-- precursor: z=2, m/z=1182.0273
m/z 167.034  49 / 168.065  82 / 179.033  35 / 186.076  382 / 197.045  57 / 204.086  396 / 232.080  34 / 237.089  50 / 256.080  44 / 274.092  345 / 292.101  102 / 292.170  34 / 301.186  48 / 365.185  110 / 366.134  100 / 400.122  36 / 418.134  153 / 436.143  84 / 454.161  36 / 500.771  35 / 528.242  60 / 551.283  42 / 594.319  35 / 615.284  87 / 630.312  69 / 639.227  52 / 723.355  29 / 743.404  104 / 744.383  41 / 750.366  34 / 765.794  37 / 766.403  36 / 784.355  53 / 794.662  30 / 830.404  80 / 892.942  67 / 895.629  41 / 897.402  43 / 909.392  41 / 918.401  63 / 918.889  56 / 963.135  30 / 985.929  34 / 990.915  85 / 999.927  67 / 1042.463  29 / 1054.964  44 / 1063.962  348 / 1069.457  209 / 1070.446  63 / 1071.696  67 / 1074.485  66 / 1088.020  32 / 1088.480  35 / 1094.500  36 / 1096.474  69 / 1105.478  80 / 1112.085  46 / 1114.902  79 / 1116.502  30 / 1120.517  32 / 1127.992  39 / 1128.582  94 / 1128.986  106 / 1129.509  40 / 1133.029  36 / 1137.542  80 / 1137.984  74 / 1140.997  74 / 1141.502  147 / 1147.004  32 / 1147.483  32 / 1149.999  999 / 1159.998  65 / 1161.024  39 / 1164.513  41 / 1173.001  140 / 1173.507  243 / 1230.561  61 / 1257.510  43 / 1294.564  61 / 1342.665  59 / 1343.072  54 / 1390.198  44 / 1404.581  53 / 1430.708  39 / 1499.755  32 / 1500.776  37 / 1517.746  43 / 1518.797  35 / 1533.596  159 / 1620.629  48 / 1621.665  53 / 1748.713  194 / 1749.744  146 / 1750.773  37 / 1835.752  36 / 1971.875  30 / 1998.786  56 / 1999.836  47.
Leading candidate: TSSTSYNRGDSTFESKSYKM[Oxidation]A - 0.90
Modified residues: oxidation on M20 | Molecular formula: C98H151N27O39S | Monoisotopic mass: 2362.0383 Da | Mass error: +0.7 ppm | Share of listed intensity explained: 24% | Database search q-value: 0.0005 | Precursor neutral mass: 2362.040 Da | Order taken from the database: T1-R8, G9-D10, S11-T12, S15-K16, M20-A21
Fragment annotation: 237.089 -> y2, 301.186 -> y3-CH4SO, 365.185 -> y3, 528.242 -> y4, 551.283 -> y5-CH4SO, 615.284 -> y5, 766.403 -> y7-CH4SO, 830.404 -> y7, 897.402 -> b8, 909.392 -> b17-H2O++, 918.401 -> b17++, 990.915 -> b18-H2O++, 999.927 -> b18++, 1054.964 -> b19-H2O++, 1063.962 -> b19++, 1069.457 -> b10, 1128.986 -> b20-NH3++, 1173.001 -> precursor-H2O++, 1173.507 -> precursor-NH3++, 1257.510 -> b12, 1404.581 -> b13

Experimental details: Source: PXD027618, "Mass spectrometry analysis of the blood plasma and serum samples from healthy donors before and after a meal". Sample origin: Homo sapiens. Recorded for this sample: material: blood serum; clinical group: healthy; extract: endogenous peptides (below 10 kDa ultrafiltrate, C18 desalted). Which protease was used? None; the peptides were measured undigested. Mass spectrometer: Q Exactive HF.